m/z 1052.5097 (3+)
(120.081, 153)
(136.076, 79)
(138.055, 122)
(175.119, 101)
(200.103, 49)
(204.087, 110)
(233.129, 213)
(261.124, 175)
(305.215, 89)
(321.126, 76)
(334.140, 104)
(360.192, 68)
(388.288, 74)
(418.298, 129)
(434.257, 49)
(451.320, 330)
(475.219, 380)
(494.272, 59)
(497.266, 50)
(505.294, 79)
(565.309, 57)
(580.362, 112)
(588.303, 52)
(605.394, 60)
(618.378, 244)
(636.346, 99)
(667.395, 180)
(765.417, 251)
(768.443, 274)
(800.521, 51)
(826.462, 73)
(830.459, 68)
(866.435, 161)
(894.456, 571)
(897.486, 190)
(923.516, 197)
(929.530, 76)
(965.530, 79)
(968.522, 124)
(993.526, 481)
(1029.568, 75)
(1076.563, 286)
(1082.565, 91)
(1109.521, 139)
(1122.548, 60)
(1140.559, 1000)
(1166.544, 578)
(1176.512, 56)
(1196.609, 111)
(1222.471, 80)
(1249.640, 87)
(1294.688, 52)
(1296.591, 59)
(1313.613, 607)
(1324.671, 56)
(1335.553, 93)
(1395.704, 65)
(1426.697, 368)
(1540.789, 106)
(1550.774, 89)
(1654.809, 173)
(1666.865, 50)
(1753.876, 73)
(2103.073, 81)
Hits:
1) TEGSLEGC(+57.02)LDC(+57.02)LLQALAQNNAETSEK(+304.21) (90%)
Mods: carbamidomethylation on C8, carbamidomethylation on C11 and a TMTpro tag on K26; Formula: C123[13C]7H216N34[15N]2O50S2; Calculated mass: 3154.5083 Da; Explained intensity: 17%; Backbone bonds with an ion: 12 of 25; Organism: Rattus norvegicus; Order not shown by the fragments: T1-C11, L13-L16
Ions assigned:
451.320 → y1
580.362 → y2
667.395 → y3
768.443 → y4
897.486 → y5
968.522 → y6
1082.565 → y7
1196.609 → y8
1324.671 → y9
1395.704 → y10
1222.471 → b11
1335.553 → b12
305.215 → intact tag

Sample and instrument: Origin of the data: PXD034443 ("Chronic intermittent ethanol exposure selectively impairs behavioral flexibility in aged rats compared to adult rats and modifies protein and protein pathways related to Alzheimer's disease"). Species: Rattus norvegicus. Experimental condition: material: hippocampus; time: young adult (8 weeks old at start); tmt mix: ethanol gavage and water gavage rats; fraction: 22. Digestion enzyme: trypsin. The instrument was Q Exactive HF.